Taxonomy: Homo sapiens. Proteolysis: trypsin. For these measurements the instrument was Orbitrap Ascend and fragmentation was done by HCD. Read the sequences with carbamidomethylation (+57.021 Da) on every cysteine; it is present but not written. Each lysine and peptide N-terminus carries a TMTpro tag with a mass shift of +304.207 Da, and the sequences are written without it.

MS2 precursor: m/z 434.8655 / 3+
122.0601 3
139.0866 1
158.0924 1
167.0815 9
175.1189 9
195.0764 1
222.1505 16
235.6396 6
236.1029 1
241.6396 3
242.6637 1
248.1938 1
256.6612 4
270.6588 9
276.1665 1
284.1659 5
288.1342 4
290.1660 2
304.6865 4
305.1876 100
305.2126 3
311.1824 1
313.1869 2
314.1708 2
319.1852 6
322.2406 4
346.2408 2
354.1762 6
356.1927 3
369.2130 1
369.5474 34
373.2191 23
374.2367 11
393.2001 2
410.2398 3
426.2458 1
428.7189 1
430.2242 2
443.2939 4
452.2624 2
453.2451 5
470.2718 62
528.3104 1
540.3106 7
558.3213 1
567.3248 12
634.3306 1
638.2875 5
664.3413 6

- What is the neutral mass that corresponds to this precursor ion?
  Applying (m/z − 1.00728) × 3 yields 1301.575 Da.

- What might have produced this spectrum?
  * S[+79.9663]PS[+79.9663]PPPTR	firm, 99%

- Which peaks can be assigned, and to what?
  158.0924: y1-NH3, 175.1189: y1, 235.6396: y4(2+), 276.1665: y2, 284.1659: y5(2+), 305.2126: cleaved tag, 356.1927: y3-NH3, 373.2191: y3, 452.2624: y4-H2O, 453.2451: y4-NH3, 470.2718: y4, 567.3248: y5, 638.2875: b3-H3PO4